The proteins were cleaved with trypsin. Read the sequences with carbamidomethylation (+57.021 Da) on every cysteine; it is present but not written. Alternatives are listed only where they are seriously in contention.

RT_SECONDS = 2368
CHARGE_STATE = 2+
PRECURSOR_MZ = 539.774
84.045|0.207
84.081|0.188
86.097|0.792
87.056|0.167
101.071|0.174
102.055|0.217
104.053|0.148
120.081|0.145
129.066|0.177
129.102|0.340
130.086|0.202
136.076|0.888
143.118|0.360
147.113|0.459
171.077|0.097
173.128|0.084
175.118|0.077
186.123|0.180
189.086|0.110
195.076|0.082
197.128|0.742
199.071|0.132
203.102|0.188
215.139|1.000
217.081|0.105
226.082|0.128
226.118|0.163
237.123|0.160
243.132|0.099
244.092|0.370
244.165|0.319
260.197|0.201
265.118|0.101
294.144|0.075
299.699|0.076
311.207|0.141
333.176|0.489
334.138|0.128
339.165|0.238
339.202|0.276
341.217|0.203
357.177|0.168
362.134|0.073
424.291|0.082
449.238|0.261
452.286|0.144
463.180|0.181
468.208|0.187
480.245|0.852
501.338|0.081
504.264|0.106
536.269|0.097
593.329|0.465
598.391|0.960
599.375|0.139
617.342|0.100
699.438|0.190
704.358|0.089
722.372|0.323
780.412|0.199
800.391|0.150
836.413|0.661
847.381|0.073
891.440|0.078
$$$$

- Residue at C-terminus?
  K, lysine.

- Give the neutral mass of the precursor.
  A neutral mass of 1077.533 Da follows from (m/z − 1.00728) × 2.

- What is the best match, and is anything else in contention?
  EINEIFGEK
Confidence: 99%
Lower-ranked matches: none close

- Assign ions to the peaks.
  147.11: y1
333.18: y3
480.25: y4
593.33: y5
722.37: y6
836.41: y7
243.13: b2
357.18: b3
129.10: y1-H2O
130.09: y1-NH3
704.36: y6-H2O
339.17: b3-H2O
468.21: b4-H2O
102.06: a1
215.14: a2
334.14: int(FGE)
84.05: imm. E-H2O
84.08: imm. K-NH3
86.10: imm. L/I
87.06: imm. N
120.08: imm. F

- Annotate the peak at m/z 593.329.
  The signal at m/z 593.329 is annotated y5: the last 5 residues (IFGEK), charge 1+.

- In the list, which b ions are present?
  b2 and b3.